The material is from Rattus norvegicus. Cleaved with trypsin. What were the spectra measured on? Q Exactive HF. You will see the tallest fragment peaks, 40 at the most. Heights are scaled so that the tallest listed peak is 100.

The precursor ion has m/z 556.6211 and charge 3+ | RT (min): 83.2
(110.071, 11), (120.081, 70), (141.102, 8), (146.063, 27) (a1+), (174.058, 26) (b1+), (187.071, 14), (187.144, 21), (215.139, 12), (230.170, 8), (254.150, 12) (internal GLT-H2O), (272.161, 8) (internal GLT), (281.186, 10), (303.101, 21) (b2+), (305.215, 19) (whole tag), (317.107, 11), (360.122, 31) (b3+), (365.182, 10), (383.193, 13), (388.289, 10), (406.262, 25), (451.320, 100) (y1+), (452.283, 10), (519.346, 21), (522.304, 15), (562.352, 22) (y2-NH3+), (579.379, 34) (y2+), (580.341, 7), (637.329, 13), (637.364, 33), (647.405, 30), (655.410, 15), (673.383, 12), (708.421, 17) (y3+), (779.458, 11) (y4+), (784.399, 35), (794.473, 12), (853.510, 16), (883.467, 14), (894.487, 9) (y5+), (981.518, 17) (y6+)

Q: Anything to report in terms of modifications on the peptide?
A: Yes. Modification(s): acetylation on the N-terminus and a TMTpro tag on K12.

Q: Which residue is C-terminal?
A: The residue is lysine (K).

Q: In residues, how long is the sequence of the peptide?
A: 12 residues in total.

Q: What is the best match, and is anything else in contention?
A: (ac)-MEGLTLSDAEQK(tmtpro) [0.99]

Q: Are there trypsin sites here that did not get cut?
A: Zero missed sites.

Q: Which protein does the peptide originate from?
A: RALBP1 associated Eps domain containing 1 (Reps1, A0ABK0LDV5), residues 1 to 12 (not unique: other genes encoding it, 1).

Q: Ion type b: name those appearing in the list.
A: b1, b2 and b3.